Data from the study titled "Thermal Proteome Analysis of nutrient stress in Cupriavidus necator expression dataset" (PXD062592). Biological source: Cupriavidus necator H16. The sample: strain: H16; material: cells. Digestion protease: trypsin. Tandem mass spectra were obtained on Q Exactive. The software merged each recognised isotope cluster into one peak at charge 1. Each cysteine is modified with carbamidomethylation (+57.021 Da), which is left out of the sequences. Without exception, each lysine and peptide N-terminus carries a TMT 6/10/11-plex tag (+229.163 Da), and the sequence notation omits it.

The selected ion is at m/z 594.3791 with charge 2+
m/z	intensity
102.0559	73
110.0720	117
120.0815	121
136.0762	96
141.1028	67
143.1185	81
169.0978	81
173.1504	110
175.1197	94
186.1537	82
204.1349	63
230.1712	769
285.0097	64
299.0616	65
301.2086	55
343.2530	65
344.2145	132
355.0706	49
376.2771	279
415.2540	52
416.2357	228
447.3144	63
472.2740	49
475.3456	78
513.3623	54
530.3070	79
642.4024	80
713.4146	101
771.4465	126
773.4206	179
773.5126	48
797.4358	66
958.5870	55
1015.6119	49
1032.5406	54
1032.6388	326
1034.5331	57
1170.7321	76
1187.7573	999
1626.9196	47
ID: NAGLQVK [fair]
Measured neutral mass: 1186.744 Da
Labelled peaks:
y1	376.2771
y2	475.3456
y5	773.5126
b1	344.2145
b2	415.2540
b3	472.2740
b5	713.4146
precursor	1187.7573
intact tag	230.1712